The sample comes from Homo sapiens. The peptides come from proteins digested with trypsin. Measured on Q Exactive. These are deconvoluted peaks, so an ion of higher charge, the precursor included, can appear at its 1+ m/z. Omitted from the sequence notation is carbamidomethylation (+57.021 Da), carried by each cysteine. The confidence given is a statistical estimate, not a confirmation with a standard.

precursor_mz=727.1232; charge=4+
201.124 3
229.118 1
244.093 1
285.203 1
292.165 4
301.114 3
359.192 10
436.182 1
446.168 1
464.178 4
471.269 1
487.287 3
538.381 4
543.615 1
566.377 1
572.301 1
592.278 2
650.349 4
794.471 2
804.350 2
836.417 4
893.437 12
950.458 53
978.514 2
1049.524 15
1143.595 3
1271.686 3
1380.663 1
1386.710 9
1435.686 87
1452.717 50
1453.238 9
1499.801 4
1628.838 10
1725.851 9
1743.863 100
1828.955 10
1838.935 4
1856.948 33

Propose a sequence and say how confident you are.
RKPIAGGGGFSDKDLEDIVGGGEYKPDK, probability 0.99

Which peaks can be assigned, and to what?
* 201.124 = int. DL-28
* 229.118 = int. DL
* 244.093 = int. GGE
* 285.203 = b2
* 292.165 = int. YK
* 301.114 = int. GGGE
* 359.192 = y3
* 471.269 = b10^2
* 487.287 = y4
* 538.381 = a5
* 543.615 = b16^3
* 566.377 = b5
* 572.301 = b12^2
* 650.349 = y5
* 794.471 = b9
* 836.417 = y7
* 893.437 = y8
* 950.458 = y9
* 978.514 = b19^2
* 1049.524 = y10
* 1143.595 = b12
* 1271.686 = b13
* 1386.710 = b14
* 1453.238 = p^2
* 1499.801 = b15
* 1628.838 = b16
* 1725.851 = b17-18
* 1743.863 = b17
* 1828.955 = a18
* 1838.935 = b18-18
* 1856.948 = b18